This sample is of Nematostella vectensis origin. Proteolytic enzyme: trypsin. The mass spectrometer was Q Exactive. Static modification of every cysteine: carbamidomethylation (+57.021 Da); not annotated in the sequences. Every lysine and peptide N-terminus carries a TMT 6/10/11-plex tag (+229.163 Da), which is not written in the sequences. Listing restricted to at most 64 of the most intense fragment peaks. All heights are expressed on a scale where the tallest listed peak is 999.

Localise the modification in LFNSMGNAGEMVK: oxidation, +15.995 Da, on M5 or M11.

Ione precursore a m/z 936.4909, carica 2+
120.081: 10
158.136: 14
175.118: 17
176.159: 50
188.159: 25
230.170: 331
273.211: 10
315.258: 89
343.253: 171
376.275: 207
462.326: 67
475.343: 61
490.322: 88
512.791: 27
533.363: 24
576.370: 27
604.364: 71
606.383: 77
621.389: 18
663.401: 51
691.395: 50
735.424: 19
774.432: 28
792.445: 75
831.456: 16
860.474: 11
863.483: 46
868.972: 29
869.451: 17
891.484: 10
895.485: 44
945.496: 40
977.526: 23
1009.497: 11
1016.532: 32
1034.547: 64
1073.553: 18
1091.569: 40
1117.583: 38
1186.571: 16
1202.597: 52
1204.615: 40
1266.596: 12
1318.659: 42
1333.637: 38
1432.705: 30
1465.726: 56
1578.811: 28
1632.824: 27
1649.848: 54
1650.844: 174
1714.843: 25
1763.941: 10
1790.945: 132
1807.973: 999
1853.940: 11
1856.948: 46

With the modification at M5, the peptide reads LFNSM[Oxidation]GNAGEMVK. Compatible with y3 at 606.383, y5 at 792.445 and y8 at 1034.547: M5. Not compatible: M11.

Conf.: 0.99
What each peak is: 120.08 immonium F; 230.17 tag ion; 315.26 a1; 343.25 b1; 376.28 y1; 462.33 a2; 475.34 y2; 490.32 b2; 576.37 a3; 604.36 b3; 606.38 y3; 663.40 a4; 691.40 b4; 735.42 y4; 774.43 y5-H2O; 792.45 y5; 831.46 b6-CH4SO; 863.48 y6; 945.50 b7-CH4SO; 977.53 y7; 1009.50 b7; 1016.53 y8-H2O; 1034.55 y8; 1073.55 b9-CH4SO; 1117.58 y9-CH4SO; 1202.60 b10-CH4SO; 1204.62 y10-CH4SO; 1266.60 b10; 1318.66 y11-CH4SO; 1333.64 b11-CH4SO; 1432.71 b12-CH4SO; 1465.73 y12-CH4SO